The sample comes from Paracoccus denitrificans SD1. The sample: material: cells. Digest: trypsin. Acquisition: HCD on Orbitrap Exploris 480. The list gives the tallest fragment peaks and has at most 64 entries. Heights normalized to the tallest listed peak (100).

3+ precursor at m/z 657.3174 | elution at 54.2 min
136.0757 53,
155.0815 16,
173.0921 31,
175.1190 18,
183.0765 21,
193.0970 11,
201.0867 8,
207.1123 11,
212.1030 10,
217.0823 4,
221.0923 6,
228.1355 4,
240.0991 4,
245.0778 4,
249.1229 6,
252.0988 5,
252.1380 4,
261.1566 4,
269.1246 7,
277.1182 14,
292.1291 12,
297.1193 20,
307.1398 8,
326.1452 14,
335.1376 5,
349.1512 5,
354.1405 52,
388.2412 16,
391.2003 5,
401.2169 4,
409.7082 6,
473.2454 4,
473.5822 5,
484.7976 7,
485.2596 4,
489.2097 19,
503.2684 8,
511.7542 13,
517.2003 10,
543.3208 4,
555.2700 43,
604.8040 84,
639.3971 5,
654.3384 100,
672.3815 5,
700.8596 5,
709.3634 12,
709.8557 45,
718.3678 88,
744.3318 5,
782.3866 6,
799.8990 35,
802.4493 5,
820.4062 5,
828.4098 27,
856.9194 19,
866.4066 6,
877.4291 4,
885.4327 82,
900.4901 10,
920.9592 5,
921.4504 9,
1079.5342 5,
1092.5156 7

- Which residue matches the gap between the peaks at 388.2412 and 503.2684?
  The spacing comes out at 115.0272. That corresponds to aspartate (D), residue mass 115.0269.

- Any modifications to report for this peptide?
  Nope.

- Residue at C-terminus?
  R = arginine.

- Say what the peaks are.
  175.1190 [y1]; 388.2412 [y3]; 503.2684 [y4]; 252.1380 [y4^2]; 409.7082 [y7^2]; 511.7542 [y9^2]; 555.2700 [y10^2]; 604.8040 [y11^2]; 654.3384 [y12^2]; 718.3678 [y13^2]; 799.8990 [y14^2]; 828.4098 [y15^2]; 856.9194 [y16^2]; 885.4327 [y17^2]; 201.0867 [b2]; 485.2596 [y4-H2O]; 1092.5156 [y10-NH3]; 709.3634 [y13-H2O^2]; 709.8557 [y13-NH3^2]; 183.0765 [b2-H2O]; 240.0991 [b3-H2O]; 297.1193 [b4-H2O]; 354.1405 [b5-H2O]; 517.2003 [b6-H2O]; 744.3318 [b8-H2O]; 173.0921 [a2]; 193.0970 [int. GY-CO]; 217.0823 [int. TD]; 221.0923 [int. GY]; 228.1355 [int. QV]; 292.1291 [int. YQ]; 335.1376 [int. GGGY]; 349.1512 [int. GYQ]; 391.2003 [int. YQV]; 136.0757 [Y immonium]

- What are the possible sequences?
  EAGGGYQVVSGFVTDDGRR (0.99)

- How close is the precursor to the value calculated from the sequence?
  From the calculated m/z, 657.3169, an error of +0.7 ppm follows.

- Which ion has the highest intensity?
  Identity of m/z 654.3384: y12^2 - the last 12 residues (VVSGFVTDDGRR), charge 2+.